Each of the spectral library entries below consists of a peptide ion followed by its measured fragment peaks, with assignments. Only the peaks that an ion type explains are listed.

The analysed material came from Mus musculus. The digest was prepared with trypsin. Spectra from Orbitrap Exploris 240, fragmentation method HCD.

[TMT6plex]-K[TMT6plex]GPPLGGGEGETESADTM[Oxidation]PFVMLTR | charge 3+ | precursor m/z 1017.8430
863.466	100.0 "y7+"
1047.547	78.0 "y9-CH4SO+"
719.397	75.9 "b11++"
626.367	57.1 "b9++"
230.167	54.2 "tag ion"
654.877	50.8 "b10++"
1320.637	46.9 "y12-CH4SO+"
834.440	44.5 "b13++"
587.419	44.0 "b1+"
1162.572	42.2 "y10-CH4SO+"
769.919	39.2 "b12++"
476.316	38.8 "b5++"
644.439	31.7 "b2+"
970.985	31.7 "b16++"
520.282	31.2 "y4+"
946.502	30.0 "y8-CH4SO+"
175.116	27.8 "y1+"
561.847	27.4 "b8++"
322.723	26.8 "b2++"
1233.608	24.2 "y11-CH4SO+"
371.249	23.6 "b3++"
996.508	23.4 "precursor-CH4SO+++"
877.954	23.2 "b14++"
504.827	22.4 "b6++"
619.349	21.9 "y5+"
533.337	20.7 "b7++"
760.913	19.4 "b12-H2O++"
1550.726	19.3 "y14-CH4SO+"
1449.680	19.2 "y13-CH4SO+"
951.626	18.8 "b5+"
868.950	16.1 "b14-H2O++"
389.246	14.6 "y3+"
766.414	13.8 "y6+"
923.629	13.4 "a5+"
245.125	13.3 "int. PF"
825.435	13.3 "b13-H2O++"
344.191	12.8 "int. PFV"
559.422	12.4 "a1+"
1012.504	11.6 "b17-H2O++"
276.162	11.6 "y2+"
1736.793	11.3 "y16-CH4SO+"
1008.644	10.9 "b6+"
217.130	9.5 "int. PF-CO"
1021.508	9.4 "b17++"
1251.722	9.4 "b9+"
1065.664	9.2 "b7+"
913.475	8.6 "b15++"
1437.790	8.5 "b11+"
Match confidence: confident